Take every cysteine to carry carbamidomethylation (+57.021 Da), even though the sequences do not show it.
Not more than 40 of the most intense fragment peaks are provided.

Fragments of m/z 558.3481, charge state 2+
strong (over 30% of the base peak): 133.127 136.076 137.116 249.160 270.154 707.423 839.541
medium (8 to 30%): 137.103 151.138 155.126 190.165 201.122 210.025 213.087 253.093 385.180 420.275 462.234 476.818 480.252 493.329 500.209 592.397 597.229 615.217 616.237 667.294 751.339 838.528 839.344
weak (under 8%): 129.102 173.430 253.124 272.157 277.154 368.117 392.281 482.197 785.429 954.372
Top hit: YLK[+4.0251]DVTLQK[+4.0251] [very high]
Calculated monoisotopic mass: 1114.6838 Da
Precursor mass error: -1.9 ppm
Share of listed intensity explained: 46%
Bonds covered: 7 of 8
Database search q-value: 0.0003
Annotation: 133.13 y(1)-18; 136.08 Imm-Y; 151.14 y(1); 201.12 int. VT; 249.16 a(2); 277.15 b(2); 392.28 y(3); 420.28 y(7)^2; 476.82 y(8)^2; 493.33 y(4); 592.40 y(5); 707.42 y(6); 839.54 y(7)

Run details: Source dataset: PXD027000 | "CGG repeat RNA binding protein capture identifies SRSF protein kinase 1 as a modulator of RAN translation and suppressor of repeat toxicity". Organism of origin: Homo sapiens. Sample details: strain: HEK293T; material: cells; extract: FLAG pull-down of PP7-tagged RNA. Proteolysis: trypsin. The peptide ions were fragmented by HCD; the mass spectrometer was Orbitrap Fusion.